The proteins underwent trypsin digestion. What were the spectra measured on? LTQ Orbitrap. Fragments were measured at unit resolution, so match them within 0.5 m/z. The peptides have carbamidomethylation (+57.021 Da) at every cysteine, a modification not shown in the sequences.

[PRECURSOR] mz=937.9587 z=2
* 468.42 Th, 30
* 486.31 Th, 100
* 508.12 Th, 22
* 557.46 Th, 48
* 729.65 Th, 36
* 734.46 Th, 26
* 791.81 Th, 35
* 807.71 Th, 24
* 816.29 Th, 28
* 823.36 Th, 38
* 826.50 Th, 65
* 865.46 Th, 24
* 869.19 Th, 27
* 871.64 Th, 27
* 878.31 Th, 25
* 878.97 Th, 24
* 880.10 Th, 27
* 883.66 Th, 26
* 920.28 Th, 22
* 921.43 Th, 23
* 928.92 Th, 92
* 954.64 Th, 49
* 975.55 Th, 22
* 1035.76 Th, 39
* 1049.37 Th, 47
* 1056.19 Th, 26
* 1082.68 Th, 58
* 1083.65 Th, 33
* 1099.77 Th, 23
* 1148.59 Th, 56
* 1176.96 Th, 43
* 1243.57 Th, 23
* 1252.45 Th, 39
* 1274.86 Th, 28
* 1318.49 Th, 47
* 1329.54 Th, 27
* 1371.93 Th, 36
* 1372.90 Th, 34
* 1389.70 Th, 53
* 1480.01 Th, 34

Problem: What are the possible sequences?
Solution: NNS[+79.9663]GLGGLGAAGPTAAPLTR, probability 99%

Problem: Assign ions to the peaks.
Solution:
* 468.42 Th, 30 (b5-H3PO4 or y4-H2O)
* 486.31 Th, 100 (y4)
* 508.12 Th, 22 (unassigned)
* 557.46 Th, 48 (y5)
* 729.65 Th, 36 (y7)
* 734.46 Th, 26 (unassigned)
* 791.81 Th, 35 (unassigned)
* 807.71 Th, 24 (unassigned)
* 816.29 Th, 28 (unassigned)
* 823.36 Th, 38 (b10-H3PO4)
* 826.50 Th, 65 (y8)
* 865.46 Th, 24 (y9-H2O)
* 869.19 Th, 27 (unassigned)
* 871.64 Th, 27 (unassigned)
* 878.31 Th, 25 (unassigned)
* 878.97 Th, 24 (unassigned)
* 880.10 Th, 27 (unassigned)
* 883.66 Th, 26 (y9)
* 920.28 Th, 22 (unassigned)
* 921.43 Th, 23 (b10)
* 928.92 Th, 92 (precursor-H2O^2)
* 954.64 Th, 49 (y10)
* 975.55 Th, 22 (b11-NH3)
* 1035.76 Th, 39 (unassigned)
* 1049.37 Th, 47 (b12)
* 1056.19 Th, 26 (unassigned)
* 1082.68 Th, 58 (y12)
* 1083.65 Th, 33 (y12 iso1)
* 1099.77 Th, 23 (unassigned)
* 1148.59 Th, 56 (unassigned)
* 1176.96 Th, 43 (unassigned)
* 1243.57 Th, 23 (unassigned)
* 1252.45 Th, 39 (y14)
* 1274.86 Th, 28 (unassigned)
* 1318.49 Th, 47 (b15)
* 1329.54 Th, 27 (unassigned)
* 1371.93 Th, 36 (unassigned)
* 1372.90 Th, 34 (unassigned)
* 1389.70 Th, 53 (b16)
* 1480.01 Th, 34 (y17)

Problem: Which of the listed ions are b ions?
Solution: b10, b12, b15 and b16.